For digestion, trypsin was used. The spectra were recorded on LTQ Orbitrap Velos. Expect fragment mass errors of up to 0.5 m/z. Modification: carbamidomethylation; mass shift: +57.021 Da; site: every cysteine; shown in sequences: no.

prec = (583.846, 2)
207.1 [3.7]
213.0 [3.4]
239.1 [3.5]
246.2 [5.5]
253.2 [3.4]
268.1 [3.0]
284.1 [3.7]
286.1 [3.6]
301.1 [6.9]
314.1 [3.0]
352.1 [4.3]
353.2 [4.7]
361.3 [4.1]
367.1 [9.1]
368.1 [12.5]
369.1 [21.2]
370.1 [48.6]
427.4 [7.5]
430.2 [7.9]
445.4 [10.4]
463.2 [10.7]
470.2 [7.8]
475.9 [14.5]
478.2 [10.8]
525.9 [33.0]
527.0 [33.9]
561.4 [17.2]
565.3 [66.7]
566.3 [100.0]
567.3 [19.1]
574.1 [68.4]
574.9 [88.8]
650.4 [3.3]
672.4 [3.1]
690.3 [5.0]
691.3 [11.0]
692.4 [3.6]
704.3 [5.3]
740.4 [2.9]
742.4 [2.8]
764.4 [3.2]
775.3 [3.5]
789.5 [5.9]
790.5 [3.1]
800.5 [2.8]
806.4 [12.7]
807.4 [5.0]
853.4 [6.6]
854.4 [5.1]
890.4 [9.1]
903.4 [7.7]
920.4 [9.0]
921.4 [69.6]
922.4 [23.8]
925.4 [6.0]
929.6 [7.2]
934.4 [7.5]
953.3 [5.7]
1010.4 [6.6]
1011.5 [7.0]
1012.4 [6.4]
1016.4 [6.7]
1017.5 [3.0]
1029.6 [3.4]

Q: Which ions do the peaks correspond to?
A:
361.3	b3
463.2	y4
527.0	y9^2
574.9	precursor-18^2
691.3	y6
692.4	y6 13C
704.3	b6
775.3	b7
806.4	y7
807.4	y7 13C
921.4	y8
922.4	y8 13C
1016.4	b9
1017.5	b9 13C

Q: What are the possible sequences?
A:
* LK[Label:2H(4)]DDEVAQLK[Label:2H(4)] | 99%

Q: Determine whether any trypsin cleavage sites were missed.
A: Missed sites: 0.

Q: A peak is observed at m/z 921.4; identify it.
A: At m/z 921.4: y8, corresponding to the last 8 residues (DDEVAQLK), charge 1+.

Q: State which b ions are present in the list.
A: b3, b6, b7 and b9.

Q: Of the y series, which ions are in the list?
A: y4, y6, y7, y8 and y9.